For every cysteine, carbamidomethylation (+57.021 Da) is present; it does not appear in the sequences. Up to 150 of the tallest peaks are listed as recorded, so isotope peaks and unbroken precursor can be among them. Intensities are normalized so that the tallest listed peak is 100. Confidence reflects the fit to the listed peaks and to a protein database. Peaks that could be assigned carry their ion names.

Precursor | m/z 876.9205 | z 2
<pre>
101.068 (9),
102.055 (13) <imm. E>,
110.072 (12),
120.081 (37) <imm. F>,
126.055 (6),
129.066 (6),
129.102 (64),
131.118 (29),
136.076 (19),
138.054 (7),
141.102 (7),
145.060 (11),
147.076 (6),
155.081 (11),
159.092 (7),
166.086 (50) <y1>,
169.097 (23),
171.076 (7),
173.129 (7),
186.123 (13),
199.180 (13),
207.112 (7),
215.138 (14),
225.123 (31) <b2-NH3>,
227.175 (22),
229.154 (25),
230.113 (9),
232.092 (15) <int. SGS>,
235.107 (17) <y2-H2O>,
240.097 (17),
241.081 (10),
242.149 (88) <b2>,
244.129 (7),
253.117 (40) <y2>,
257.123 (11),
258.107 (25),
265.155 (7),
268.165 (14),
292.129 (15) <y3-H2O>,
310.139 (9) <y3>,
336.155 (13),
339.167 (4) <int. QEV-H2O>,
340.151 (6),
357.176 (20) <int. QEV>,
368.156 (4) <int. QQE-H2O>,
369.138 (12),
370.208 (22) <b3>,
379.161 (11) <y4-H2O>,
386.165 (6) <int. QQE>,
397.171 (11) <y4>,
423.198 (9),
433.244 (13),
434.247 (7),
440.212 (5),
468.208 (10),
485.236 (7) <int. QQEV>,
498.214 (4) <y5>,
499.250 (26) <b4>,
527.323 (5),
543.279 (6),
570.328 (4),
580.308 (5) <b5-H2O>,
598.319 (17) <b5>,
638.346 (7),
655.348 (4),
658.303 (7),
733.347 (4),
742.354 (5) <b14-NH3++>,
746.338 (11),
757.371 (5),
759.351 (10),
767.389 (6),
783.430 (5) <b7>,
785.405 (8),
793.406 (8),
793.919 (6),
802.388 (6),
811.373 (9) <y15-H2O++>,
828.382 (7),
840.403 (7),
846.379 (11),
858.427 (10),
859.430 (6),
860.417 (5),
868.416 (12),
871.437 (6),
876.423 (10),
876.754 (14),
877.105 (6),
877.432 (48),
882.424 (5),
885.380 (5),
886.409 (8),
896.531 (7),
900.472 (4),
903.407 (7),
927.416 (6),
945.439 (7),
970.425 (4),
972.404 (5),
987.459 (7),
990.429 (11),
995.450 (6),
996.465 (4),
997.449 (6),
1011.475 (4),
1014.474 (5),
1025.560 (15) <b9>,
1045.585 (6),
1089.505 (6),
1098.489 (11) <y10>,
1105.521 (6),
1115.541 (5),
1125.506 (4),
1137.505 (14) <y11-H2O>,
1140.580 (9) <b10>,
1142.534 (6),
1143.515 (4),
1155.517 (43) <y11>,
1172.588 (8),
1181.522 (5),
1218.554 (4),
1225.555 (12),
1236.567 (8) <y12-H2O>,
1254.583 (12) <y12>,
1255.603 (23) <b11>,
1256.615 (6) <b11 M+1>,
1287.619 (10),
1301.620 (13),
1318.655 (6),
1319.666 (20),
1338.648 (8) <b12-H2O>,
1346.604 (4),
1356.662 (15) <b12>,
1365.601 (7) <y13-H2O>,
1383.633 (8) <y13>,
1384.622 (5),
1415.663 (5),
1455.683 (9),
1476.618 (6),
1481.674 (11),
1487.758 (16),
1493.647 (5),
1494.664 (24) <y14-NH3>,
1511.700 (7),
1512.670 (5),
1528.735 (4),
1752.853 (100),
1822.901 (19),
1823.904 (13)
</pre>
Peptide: IQQEVGKLEDDTSGSF [high, 99%]
Calculated monoisotopic mass: 1751.8214 Da
Explained intensity: 37%
Bonds covered: 13 of 15
Protein's organism: Mus musculus
Measured neutral mass: 1751.826 Da

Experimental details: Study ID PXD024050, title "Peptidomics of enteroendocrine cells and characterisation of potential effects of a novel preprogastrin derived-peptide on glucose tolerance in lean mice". The specimen is from Mus musculus. Measurement was carried out with no protease digestion. What were the spectra measured on? Q Exactive.